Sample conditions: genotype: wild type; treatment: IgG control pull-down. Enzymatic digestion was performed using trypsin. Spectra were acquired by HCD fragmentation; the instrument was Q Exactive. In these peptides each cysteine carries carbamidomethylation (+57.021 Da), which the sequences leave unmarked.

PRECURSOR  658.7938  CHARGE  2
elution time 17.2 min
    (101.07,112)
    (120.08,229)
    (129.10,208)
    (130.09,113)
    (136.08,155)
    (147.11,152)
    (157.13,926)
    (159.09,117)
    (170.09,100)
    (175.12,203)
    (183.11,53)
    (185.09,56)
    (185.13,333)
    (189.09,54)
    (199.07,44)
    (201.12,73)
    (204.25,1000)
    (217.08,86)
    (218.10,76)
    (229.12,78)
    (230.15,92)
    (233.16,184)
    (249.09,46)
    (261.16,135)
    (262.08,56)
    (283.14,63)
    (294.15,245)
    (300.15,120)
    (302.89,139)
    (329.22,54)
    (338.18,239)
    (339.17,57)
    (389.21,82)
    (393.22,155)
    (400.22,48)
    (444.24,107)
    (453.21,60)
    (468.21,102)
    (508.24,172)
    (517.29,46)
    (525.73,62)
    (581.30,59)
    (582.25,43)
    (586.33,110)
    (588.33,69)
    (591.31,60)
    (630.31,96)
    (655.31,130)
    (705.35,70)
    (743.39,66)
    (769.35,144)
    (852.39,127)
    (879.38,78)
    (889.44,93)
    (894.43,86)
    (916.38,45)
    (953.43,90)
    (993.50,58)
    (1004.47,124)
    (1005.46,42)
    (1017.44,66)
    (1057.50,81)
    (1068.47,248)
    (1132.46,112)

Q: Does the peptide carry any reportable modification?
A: Yes. Modification list: oxidation on M5 and oxidation on M10.

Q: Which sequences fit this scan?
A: ALDTM(ox)NFDVM(ox)K
Confidence in the match: almost certain, 99%

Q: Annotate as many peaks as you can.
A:
120.08,immonium F
129.10,y1-H2O
130.09,y1-NH3
147.11,y1
157.13,a2
185.13,b2
230.15,y2-CH4SO
294.15,y2
300.15,b3
329.22,y3-CH4SO
393.22,y3
444.24,y4-CH4SO
508.24,y4
591.31,y5-CH4SO
655.31,y5
705.35,y6-CH4SO
769.35,y6
852.39,y7-CH4SO
916.38,y7
953.43,y8-CH4SO
1017.44,y8
1068.47,y9-CH4SO
1132.46,y9

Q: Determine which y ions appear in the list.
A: y1, y2, y3, y4, y5, y6, y7, y8 and y9.

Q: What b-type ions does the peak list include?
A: b2 and b3.

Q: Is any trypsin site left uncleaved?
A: None present.